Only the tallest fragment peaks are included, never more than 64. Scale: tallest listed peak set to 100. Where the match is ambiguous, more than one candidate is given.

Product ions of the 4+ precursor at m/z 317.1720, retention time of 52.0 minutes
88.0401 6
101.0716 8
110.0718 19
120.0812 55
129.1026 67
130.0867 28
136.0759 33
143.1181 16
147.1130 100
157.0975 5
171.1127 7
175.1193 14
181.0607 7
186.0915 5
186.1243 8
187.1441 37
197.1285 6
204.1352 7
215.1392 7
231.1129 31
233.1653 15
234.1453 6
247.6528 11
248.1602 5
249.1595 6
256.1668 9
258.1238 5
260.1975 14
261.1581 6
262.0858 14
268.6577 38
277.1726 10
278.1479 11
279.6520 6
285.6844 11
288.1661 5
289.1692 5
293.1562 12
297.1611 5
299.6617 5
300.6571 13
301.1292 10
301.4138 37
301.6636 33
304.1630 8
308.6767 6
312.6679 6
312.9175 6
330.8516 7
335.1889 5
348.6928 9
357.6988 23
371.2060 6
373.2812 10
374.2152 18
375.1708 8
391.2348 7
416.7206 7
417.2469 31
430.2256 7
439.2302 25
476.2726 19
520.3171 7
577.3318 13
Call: QFIYHSK[Carbamidomethyl]ASK
How sure: 70%
Also possible: -
Annotated peaks:
88.0401 6 none
101.0716 8 a(1)
110.0718 19 immonium H
120.0812 55 immonium F
129.1026 67 y(1)-H2O
130.0867 28 y(1)-NH3
136.0759 33 immonium Y
143.1181 16 none
147.1130 100 y(1)
157.0975 5 none
171.1127 7 none
175.1193 14 none
181.0607 7 none
186.0915 5 none
186.1243 8 none
187.1441 37 none
197.1285 6 none
204.1352 7 none
215.1392 7 none
231.1129 31 none
233.1653 15 none
234.1453 6 y(2)
247.6528 11 none
248.1602 5 none
249.1595 6 none
256.1668 9 none
258.1238 5 b(2)-H2O
260.1975 14 none
261.1581 6 none
262.0858 14 none
268.6577 38 none
277.1726 10 none
278.1479 11 none
279.6520 6 none
285.6844 11 none
288.1661 5 none
289.1692 5 y(5)^2
293.1562 12 y(7)^3
297.1611 5 none
299.6617 5 none
300.6571 13 none
301.1292 10 none
301.4138 37 none
301.6636 33 none
304.1630 8 none
308.6767 6 none
312.6679 6 p-H2O^4
312.9175 6 p-NH3^4
330.8516 7 y(8)^3
335.1889 5 none
348.6928 9 y(6)-H2O^2
357.6988 23 y(6)^2
371.2060 6 b(3)-H2O
373.2812 10 none
374.2152 18 none
375.1708 8 none
391.2348 7 none
416.7206 7 none
417.2469 31 none
430.2256 7 y(7)-H2O^2
439.2302 25 y(7)^2
476.2726 19 none
520.3171 7 none
577.3318 13 y(5)

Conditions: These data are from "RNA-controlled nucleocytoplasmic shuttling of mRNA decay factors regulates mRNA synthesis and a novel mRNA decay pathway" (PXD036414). Species sampled: Saccharomyces cerevisiae. FLAG-tagged Xrn1 interactome affinity purified from yeast, separated by SDS-PAGE, in-gel trypsin digestion, LC-MS/MS on Q Exactive. Sample details: treatment: anti-FLAG pull-down (bait Xrn1-FLAG); extract: SDS-PAGE in-gel tryptic digest. For digestion, trypsin was used. Spectra were recorded on Q Exactive using HCD fragmentation.